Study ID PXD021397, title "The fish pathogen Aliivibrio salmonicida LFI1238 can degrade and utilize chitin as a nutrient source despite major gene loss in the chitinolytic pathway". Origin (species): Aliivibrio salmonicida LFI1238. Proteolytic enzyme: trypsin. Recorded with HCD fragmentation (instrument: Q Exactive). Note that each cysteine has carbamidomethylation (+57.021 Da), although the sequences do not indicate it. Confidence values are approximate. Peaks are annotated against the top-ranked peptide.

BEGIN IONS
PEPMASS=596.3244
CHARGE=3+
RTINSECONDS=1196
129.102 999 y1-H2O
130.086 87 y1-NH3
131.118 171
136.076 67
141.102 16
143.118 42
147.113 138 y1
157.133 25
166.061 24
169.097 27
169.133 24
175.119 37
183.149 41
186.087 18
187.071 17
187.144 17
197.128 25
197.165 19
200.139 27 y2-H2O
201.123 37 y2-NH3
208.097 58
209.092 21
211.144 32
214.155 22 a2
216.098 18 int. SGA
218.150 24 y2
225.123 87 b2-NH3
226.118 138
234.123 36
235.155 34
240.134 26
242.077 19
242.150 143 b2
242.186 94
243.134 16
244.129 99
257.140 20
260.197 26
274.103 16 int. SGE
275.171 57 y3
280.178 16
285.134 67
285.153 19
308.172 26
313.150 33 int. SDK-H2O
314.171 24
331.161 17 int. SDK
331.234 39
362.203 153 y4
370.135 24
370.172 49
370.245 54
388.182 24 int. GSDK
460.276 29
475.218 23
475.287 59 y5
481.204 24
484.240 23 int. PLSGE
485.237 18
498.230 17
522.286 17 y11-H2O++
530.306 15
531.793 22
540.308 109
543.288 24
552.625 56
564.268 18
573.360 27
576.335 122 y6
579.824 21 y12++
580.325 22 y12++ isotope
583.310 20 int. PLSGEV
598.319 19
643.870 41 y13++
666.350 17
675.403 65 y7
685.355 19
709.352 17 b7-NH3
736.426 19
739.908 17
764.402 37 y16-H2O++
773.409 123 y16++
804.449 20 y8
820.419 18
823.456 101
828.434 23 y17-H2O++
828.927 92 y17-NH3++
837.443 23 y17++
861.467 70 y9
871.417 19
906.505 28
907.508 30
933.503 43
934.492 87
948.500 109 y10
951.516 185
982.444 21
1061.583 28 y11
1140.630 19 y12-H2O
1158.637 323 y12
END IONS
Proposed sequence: IQGSDKPLSGEVTISGAK (confident, 99%)
Mods: none | Chemical formula: C76H131N21O28 | Calculated mass: 1785.9472 Da | Precursor mass error: +2.3 ppm | Bond coverage: 15 of 17 | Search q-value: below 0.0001 | Measured neutral mass: 1785.951 Da | Residues whose order the peaks leave open: G3-D5
Likely also present: IKQSYLEAIK, charge 2, m/z 596.85; its peaks: b2 at 242.186; y2 at 260.197; y3 at 331.234; b3 at 370.245; y4 at 460.276; y5 at 573.360; y6 at 736.426; y7 at 823.456; b8 at 933.503; y8 at 951.516